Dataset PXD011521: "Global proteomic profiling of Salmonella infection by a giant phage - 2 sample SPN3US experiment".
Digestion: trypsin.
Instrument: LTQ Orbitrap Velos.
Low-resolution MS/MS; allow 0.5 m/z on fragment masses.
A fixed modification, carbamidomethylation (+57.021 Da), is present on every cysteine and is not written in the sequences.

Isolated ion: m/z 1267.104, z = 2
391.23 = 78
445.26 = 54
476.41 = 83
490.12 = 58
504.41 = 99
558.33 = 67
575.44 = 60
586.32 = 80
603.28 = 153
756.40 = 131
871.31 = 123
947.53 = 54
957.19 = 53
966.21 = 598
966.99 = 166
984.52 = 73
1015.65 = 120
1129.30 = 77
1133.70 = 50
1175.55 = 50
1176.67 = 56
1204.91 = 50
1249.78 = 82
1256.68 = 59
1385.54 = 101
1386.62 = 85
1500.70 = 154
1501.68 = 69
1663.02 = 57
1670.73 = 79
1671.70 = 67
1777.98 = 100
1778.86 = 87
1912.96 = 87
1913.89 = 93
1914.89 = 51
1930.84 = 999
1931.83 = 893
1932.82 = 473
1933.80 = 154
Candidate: LYNIVPYGIDESGKIDYDEMAK
Match confidence: very strong
PTMs: none | Molecular formula: C114H173N25O38S | Matched intensity: 76%
Explained peaks:
391.23 = 78 <b3>
445.26 = 54 <unassigned>
476.41 = 83 <a4>
490.12 = 58 <unassigned>
504.41 = 99 <b4>
558.33 = 67 <unassigned>
575.44 = 60 <unassigned>
586.32 = 80 <b5-NH3>
603.28 = 153 <b5>
756.40 = 131 <y6>
871.31 = 123 <y7>
947.53 = 54 <unassigned>
957.19 = 53 <y17-H2O 2+>
966.21 = 598 <y17 2+>
966.99 = 166 <unassigned>
984.52 = 73 <y8>
1015.65 = 120 <b9-H2O or y18 2+>
1129.30 = 77 <y20 2+>
1133.70 = 50 <unassigned>
1175.55 = 50 <unassigned>
1176.67 = 56 <unassigned>
1204.91 = 50 <unassigned>
1249.78 = 82 <a11>
1256.68 = 59 <y11>
1385.54 = 101 <y12>
1386.62 = 85 <y12 13C>
1500.70 = 154 <y13>
1501.68 = 69 <y13 13C>
1663.02 = 57 <b15>
1670.73 = 79 <y15>
1671.70 = 67 <y15 13C>
1777.98 = 100 <b16>
1778.86 = 87 <b16 13C>
1912.96 = 87 <y17-H2O or a17>
1913.89 = 93 <unassigned>
1914.89 = 51 <unassigned>
1930.84 = 999 <y17>
1931.83 = 893 <y17 13C>
1932.82 = 473 <unassigned>
1933.80 = 154 <unassigned>